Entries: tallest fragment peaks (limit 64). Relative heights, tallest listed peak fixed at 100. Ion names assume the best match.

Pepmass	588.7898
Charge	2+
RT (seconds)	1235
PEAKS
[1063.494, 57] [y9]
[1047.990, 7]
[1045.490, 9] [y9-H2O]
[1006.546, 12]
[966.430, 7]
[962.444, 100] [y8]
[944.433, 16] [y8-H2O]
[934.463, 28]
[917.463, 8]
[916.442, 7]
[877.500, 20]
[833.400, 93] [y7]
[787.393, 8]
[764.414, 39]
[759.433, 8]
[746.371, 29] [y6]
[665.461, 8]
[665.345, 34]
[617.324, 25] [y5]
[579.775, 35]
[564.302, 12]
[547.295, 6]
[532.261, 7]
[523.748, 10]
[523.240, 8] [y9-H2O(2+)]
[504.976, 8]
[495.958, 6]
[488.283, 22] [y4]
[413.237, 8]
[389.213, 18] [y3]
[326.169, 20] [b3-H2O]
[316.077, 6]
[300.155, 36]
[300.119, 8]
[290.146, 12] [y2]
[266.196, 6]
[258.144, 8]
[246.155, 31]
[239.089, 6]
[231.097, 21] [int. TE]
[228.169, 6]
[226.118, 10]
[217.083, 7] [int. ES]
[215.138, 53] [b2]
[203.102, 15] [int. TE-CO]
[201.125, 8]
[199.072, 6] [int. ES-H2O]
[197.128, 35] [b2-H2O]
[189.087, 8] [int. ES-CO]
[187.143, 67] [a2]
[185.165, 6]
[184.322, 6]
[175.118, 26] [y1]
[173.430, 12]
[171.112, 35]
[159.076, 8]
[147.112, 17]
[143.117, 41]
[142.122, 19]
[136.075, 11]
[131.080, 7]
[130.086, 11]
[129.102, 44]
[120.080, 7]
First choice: ITESEEVVS[Formyl]R
Est. probability: 90%
Modifications: formylation on S9
Theoretical neutral mass: 1175.5670 Da
Matched intensity: 51%
Bonds covered: 9 of 9
Protein match: Prelamin-A/C (LMNA, P02545)
Position in protein: 63-72
Organism: Homo sapiens
Order taken from the database: none

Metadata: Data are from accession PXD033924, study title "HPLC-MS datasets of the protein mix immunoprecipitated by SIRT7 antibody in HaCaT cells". Species: Homo sapiens. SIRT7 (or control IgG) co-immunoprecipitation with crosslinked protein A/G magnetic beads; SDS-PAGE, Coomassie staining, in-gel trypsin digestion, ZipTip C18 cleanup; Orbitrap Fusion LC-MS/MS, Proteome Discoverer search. Recorded for this sample: strain: HaCaT; material: keratinocyte cell lysate; medium: DMEM with 10% fetal bovine serum. Proteolytic enzyme: trypsin. Instrument: Orbitrap Fusion; fragmentation: HCD.